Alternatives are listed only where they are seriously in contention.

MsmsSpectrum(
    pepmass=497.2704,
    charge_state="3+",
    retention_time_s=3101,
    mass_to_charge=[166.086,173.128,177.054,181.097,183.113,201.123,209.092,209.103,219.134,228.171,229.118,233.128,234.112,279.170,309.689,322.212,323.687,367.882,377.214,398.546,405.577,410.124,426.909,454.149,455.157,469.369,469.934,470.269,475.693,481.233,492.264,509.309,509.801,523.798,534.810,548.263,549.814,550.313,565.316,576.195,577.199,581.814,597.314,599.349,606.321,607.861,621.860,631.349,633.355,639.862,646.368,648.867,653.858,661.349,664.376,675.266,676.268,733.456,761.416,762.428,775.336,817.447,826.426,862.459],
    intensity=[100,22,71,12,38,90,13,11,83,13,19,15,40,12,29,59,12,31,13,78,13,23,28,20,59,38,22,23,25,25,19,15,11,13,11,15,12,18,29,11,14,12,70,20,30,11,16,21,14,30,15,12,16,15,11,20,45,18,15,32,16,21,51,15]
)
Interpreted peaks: 166.086 y1, 279.170 y2, 826.426 y6, 581.814 y9^2+, 631.349 y10^2+, 229.118 b2, 664.376 b6, 606.321 b10^2+, 762.428 y6-64, 549.814 y9-64^2+, 599.349 y10-64^2+, 509.309 b5-18, 646.368 b6-18, 323.687 b6-18^2+, 523.798 b9-18^2+, 597.314 b10-18^2+, 653.858 b11-18^2+, 201.123 a2, 548.263 PRFM(ox) internal, 661.349 PRFM(ox)L internal
Leading candidate: EVVKAHPRFM(ox)LF (secure, 99%)
Mods: oxidation on M10
Theoretical neutral mass: 1488.7911 Da
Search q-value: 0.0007
Source protein: Midasin (MDN1, Q9NU22)
Organism: Homo sapiens
Residues whose order the peaks leave open: E1-V2, K4-H6, P7-M10

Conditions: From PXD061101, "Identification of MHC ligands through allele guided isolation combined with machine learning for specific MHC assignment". The sample under study is from Homo sapiens. Experimental condition: strain: LP-1; material: cell line MHC class I immunopeptides; extract: 50% acetonitrile C18 elution. No protease was added before measurement. Fragmentation by HCD; spectra measured on Q Exactive.